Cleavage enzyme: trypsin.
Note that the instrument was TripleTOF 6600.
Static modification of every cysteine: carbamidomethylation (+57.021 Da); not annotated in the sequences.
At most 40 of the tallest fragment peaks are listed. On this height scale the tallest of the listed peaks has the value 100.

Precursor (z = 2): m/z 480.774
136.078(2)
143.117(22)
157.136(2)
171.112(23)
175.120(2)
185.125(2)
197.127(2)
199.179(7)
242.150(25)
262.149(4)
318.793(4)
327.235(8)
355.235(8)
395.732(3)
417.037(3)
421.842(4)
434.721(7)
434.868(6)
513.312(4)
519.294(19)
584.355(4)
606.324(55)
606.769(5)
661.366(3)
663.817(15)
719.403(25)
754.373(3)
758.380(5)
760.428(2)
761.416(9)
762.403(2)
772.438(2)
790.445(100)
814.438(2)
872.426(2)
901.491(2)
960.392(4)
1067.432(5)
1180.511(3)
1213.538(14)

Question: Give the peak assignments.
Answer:
175.120,y1 +R
262.149,y2 +S
519.294,y5 +SAV
606.324,y6 +S
719.403,y7 +L
790.445,y8 +A
395.732,y8 2+
171.112,b2 +AV
242.150,b3 +A
355.235,b4 +L
772.438,y8-H2O
143.117,a2

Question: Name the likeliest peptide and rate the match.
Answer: AVALSSAVSR 99%